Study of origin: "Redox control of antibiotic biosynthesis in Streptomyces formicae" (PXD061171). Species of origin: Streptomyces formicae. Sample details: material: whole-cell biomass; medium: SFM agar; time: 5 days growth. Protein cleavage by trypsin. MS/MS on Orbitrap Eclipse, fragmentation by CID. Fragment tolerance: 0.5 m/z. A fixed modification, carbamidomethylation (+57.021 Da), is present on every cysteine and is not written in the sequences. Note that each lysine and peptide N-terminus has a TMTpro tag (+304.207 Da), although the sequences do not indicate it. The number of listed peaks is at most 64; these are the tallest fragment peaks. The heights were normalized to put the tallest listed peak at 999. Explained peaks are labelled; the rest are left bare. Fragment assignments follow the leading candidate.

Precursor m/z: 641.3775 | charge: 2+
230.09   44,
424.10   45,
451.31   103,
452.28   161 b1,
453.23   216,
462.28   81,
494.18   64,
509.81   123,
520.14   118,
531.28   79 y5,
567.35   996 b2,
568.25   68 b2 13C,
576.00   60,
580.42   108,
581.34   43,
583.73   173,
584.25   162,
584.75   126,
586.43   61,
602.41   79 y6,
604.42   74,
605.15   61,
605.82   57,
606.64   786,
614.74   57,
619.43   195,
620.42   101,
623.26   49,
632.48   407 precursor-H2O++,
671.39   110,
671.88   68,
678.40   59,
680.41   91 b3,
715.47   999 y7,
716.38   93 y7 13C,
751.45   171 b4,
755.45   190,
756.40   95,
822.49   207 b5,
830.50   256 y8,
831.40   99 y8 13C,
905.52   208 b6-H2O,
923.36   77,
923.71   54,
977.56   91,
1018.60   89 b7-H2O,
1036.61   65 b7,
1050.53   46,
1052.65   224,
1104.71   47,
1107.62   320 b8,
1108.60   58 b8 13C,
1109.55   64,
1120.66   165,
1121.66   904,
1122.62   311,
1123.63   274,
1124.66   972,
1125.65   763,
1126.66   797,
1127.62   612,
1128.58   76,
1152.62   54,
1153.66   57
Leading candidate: FDLAATLAR [firm]
Elemental formula: C52[13C]7H97N13[15N]2O16 | Theoretical neutral mass: 1280.7413 Da | Explained intensity: 33% | Precursor neutral mass: 1280.740 Da